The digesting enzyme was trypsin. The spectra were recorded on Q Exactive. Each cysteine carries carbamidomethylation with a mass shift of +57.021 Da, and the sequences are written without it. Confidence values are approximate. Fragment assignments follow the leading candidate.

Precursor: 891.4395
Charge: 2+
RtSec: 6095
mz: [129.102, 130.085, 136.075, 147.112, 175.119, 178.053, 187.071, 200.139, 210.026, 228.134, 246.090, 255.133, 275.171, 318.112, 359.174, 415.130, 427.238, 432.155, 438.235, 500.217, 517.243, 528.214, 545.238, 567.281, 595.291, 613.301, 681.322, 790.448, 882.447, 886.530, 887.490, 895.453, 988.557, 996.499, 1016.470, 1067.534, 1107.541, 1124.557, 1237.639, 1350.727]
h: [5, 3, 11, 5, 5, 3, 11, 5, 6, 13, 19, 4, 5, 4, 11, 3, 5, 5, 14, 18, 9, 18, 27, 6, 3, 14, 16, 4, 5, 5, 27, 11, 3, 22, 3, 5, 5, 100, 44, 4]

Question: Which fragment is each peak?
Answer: y1 +K (147.112), y2 +Q (275.171), y3 +Y (438.235), y4 +E (567.281), y5 +N (681.322), y7 +TL (895.453), y8 +T (996.499), y9 +A (1067.534), y10 +G (1124.557), y11 +I (1237.639), y12 +L (1350.727), b2 +GE (187.071), b3 +M (318.112), b4 +N (432.155), b5 +L (545.238), y1-H2O (129.102), y1-NH3 (130.085), y10-NH3 (1107.541), b4-NH3 (415.130), b5-NH3 (528.214), a5 (517.243), int. NL-CO (200.139), int. NL (228.134), int. MN (246.090), int. MNL (359.174), imm(Y) (136.075)

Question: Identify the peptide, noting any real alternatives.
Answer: GEMNLIGATTLNEYQK (99%)